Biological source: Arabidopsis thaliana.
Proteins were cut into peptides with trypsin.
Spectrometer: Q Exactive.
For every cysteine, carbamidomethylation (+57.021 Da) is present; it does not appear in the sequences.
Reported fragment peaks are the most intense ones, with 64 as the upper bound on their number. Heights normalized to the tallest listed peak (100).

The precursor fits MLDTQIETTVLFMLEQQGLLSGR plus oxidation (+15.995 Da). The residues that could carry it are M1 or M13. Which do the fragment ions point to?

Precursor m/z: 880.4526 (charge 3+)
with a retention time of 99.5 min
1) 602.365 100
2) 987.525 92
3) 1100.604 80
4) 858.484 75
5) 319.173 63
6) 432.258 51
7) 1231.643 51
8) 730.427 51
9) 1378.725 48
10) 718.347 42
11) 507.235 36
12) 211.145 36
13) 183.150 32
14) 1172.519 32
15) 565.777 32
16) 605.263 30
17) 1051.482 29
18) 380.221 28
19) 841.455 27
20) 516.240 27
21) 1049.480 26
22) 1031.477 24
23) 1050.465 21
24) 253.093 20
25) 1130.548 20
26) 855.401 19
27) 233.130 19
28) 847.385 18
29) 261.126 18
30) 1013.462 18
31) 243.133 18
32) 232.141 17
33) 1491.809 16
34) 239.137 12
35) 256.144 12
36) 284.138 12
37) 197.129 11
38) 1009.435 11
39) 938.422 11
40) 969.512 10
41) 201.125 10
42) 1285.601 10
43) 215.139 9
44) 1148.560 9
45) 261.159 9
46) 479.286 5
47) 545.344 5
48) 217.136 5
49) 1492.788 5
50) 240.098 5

b6 at 718.347, y11 at 1231.643 and y12 at 1378.725: consistent with M1, not with M13. The modified residue is M1: M[Oxidation]LDTQIETTVLFMLEQQGLLSGR.

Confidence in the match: very strong, 99%
Fragment assignments: 197.129 -> b2-CH4SO; 201.125 -> internal TV; 215.139 -> internal IE-CO; 232.141 -> y2; 233.130 -> a2; 243.133 -> internal IE; 261.126 -> b2; 261.159 -> internal LF; 319.173 -> y3; 432.258 -> y4; 545.344 -> y5; 602.365 -> y6; 605.263 -> b5; 718.347 -> b6; 730.427 -> y7; 841.455 -> y8-NH3; 847.385 -> b7; 858.484 -> y8; 969.512 -> y9-H2O; 987.525 -> y9; 1031.477 -> b9-H2O; 1049.480 -> b9; 1100.604 -> y10; 1130.548 -> b10-H2O; 1148.560 -> b10; 1231.643 -> y11; 1378.725 -> y12; 1491.809 -> y13